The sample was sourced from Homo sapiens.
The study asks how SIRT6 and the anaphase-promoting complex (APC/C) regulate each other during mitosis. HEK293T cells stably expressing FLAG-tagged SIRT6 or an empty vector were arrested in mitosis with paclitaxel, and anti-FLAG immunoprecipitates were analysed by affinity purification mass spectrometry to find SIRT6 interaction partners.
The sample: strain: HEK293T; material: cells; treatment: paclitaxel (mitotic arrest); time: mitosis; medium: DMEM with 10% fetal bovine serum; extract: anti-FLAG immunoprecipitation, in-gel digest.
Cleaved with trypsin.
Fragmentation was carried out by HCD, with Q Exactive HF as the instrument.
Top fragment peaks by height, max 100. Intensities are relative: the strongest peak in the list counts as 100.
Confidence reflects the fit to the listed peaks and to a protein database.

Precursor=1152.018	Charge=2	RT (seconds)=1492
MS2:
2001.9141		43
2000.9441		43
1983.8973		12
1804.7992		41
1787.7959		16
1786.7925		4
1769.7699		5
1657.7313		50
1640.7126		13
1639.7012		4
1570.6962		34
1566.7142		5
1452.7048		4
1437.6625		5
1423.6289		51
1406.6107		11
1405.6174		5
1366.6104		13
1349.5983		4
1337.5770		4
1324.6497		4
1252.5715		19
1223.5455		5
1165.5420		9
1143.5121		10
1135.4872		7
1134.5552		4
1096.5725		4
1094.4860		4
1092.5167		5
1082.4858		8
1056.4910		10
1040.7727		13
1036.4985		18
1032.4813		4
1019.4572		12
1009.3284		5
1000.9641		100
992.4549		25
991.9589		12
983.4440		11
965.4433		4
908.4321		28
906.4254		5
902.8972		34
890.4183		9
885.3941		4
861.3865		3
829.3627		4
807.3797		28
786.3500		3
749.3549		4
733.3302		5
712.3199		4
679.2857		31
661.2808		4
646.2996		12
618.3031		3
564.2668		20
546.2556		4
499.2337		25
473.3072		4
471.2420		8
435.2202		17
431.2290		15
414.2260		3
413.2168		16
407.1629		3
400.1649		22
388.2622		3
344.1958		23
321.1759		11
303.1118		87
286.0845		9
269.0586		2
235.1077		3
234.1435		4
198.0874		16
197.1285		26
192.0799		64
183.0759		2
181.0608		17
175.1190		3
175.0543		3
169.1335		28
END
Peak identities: 1000.9641 [y18^2+], 303.1118 [b2], 1423.6289 [y13], 1657.7313 [y15], 2000.9441 [y18], 1804.7992 [y16], 902.8972 [y16^2+], 1570.6962 [y14], 679.2857 [y6], 807.3797 [y7], 169.1335 [int PV-28], 908.4321 [y8], 197.1285 [int PV], 499.2337 [b4], 992.4549 [y18-17^2+], 344.1958 [int PVF], 400.1649 [b3], 564.2668 [y5], 1252.5715 [y11], 1036.4985 [y9], 435.2202 [y4], 1787.7959 [y16-17], 431.2290 [int PVFS], 1640.7126 [y15-17], 1366.6104 [y12], 1983.8973 [y18-17], 1019.4572 [y9-17], 646.2996 [b5], 991.9589 [y18-18^2+], 321.1759 [y3], 1406.6107 [y13-17], 1056.4910 [y19-17^2+], 1143.5121 [precursor-17^2+], 286.0845 [b2-17], 890.4183 [y8-18], 1165.5420 [y10], 471.2420 [a4], 1405.6174 [y13-18], 733.3302 [b6], 661.2808 [y6-18], 1639.7012 [y15-18], 546.2556 [y5-18], 1786.7925 [y16-18], 1349.5983 [y12-17], 829.3627 [y15^2+], 712.3199 [y13^2+], 234.1435 [y2], 861.3865 [b15-18^2+], 235.1077 [int FS], 618.3031 [a5]
ID: C(pam)QPVFSFGNSEQTKDENSSK
Posterior probability: 0.75
Measured neutral mass: 2302.021 Da